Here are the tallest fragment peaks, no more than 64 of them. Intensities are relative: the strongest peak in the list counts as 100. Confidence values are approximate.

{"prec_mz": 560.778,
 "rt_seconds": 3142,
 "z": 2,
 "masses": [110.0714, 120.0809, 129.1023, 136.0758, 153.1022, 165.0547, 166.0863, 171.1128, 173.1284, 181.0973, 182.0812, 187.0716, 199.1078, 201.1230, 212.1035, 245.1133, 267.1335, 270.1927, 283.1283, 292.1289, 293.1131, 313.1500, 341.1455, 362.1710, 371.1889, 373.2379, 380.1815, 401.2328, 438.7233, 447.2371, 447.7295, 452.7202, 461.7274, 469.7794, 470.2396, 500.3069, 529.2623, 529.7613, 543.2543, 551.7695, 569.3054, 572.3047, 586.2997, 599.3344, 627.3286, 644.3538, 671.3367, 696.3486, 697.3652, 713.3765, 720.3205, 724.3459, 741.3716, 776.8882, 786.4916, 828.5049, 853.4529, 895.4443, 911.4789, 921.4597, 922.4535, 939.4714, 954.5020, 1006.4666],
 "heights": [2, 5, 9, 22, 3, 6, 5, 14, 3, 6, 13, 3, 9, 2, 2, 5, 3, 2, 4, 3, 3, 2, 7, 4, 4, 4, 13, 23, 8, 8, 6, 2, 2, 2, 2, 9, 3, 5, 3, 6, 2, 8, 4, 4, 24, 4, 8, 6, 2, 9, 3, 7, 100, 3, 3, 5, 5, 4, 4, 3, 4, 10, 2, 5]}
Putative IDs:
* RLMPENPTY	very high, 99%
Mods: none
Chemical formula: C49H77N13O15S
Monoisotopic mass: 1119.5383 Da
Matched intensity: 66%
Backbone bonds with an ion: 6 of 8
Source protein: E3 ubiquitin-protein ligase listerin (LTN1, O94822)
Residues: 1518-1526
Organism: Homo sapiens
Order not fixed by the main ion series: R1-L2, P4-E5
Assignments:
y1	182.08
y2	283.13
y3	380.18
y6	720.32
b2	270.19
b3	401.23
b5	627.33
b6	741.37
b6++	371.19
b8	939.47
b8++	470.24
y3-H2O	362.17
b6-NH3	724.35
b8-H2O	921.46
b8-NH3	922.45
b8-NH3++	461.73
a3	373.24
a5	599.33
a6	713.38
a8	911.48
prec-H2O++	551.77
int PT-CO	171.11
int PT-H2O	181.10
int PT	199.11
int NP	212.10
int NPT	313.15
int PEN	341.15
imm. Y	136.08

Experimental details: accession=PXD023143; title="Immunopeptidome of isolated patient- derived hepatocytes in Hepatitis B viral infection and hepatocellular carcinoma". Sample from Homo sapiens. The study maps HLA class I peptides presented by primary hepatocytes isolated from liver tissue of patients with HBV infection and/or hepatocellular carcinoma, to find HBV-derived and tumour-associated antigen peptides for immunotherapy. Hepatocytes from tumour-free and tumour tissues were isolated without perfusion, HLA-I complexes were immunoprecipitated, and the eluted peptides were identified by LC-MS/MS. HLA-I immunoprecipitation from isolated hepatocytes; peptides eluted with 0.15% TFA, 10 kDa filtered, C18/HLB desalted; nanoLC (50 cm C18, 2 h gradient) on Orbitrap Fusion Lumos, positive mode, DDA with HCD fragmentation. No protease digestion was performed before the peptides were measured. Measured on Orbitrap Fusion Lumos (HCD).